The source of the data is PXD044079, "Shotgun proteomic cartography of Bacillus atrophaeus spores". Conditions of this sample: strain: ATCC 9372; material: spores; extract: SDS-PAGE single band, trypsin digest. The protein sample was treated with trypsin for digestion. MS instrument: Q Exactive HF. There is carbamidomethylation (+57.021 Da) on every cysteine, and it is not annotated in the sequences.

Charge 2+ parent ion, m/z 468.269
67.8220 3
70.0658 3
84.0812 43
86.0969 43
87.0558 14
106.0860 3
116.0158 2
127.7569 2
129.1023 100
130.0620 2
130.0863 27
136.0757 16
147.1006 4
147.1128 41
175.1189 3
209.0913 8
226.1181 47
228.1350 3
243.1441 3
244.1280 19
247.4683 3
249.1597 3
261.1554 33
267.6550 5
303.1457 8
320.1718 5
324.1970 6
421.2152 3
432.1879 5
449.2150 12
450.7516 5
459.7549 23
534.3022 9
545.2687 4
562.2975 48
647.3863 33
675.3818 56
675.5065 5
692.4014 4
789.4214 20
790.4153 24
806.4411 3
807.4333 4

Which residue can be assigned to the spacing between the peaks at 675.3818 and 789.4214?
The distance between the peaks is 114.0396, which fits the residue mass of asparagine (N), 114.0429.

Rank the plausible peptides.
YRELINK (prob. 99%)

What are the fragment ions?
m/z 147.1128: y(1) +K
m/z 261.1554: y(2) +N
m/z 320.1718: b(2) +YR
m/z 449.2150: b(3) +E
m/z 562.2975: b(4) +L
m/z 675.3818: b(5) +I
m/z 789.4214: b(6) +N
m/z 129.1023: y(1)-H2O
m/z 130.0863: y(1)-NH3
m/z 243.1441: y(2)-H2O
m/z 244.1280: y(2)-NH3
m/z 303.1457: b(2)-NH3
m/z 432.1879: b(3)-NH3
m/z 545.2687: b(4)-NH3
m/z 421.2152: a(3)
m/z 534.3022: a(4)
m/z 647.3863: a(5)
m/z 459.7549: parent-NH3++
m/z 228.1350: IN internal
m/z 84.0812: K-NH3 immonium
m/z 86.0969: L/I immonium
m/z 87.0558: N immonium
m/z 136.0757: Y immonium

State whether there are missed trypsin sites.
Missed cleavage count: 1; located after R2.